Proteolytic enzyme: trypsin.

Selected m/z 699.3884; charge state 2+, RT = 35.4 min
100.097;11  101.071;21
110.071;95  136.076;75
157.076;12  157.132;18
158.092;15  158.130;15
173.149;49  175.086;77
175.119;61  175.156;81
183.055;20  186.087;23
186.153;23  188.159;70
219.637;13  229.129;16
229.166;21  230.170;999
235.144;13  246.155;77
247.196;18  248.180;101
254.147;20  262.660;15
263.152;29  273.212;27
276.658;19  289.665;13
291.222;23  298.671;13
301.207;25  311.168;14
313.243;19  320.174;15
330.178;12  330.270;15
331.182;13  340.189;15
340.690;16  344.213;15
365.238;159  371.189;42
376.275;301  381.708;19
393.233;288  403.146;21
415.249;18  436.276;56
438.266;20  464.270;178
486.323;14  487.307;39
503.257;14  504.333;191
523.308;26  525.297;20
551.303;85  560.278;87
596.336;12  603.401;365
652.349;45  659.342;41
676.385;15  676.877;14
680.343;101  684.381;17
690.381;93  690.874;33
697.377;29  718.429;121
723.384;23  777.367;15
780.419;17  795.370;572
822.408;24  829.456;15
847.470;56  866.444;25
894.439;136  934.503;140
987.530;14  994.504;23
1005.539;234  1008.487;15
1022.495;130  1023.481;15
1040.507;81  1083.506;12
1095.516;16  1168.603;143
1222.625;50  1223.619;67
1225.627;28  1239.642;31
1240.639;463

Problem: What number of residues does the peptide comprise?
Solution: Residue count: 8.

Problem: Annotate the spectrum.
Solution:
* 376.275 = y1
* 504.333 = y2
* 603.401 = y3
* 718.429 = y4
* 847.470 = y5
* 934.503 = y6
* 1005.539 = y7
* 393.233 = b1
* 464.270 = b2
* 551.303 = b3
* 680.343 = b4
* 795.370 = b5
* 894.439 = b6
* 1022.495 = b7
* 486.323 = y2-H2O
* 487.307 = y2-NH3
* 829.456 = y5-H2O
* 987.530 = y7-H2O
* 777.367 = b5-H2O
* 365.238 = a1
* 436.276 = a2
* 523.308 = a3
* 652.349 = a4
* 866.444 = a6
* 994.504 = a7
* 690.381 = p-H2O++
* 690.874 = p-NH3++
* 403.146 = int. ASED
* 101.071 = imm(Q)
* 136.076 = imm(Y)
* 230.170 = cleaved tag

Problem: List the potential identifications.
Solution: (+229.16)-YASEDVQK(+229.16)
Reliability: high, 99%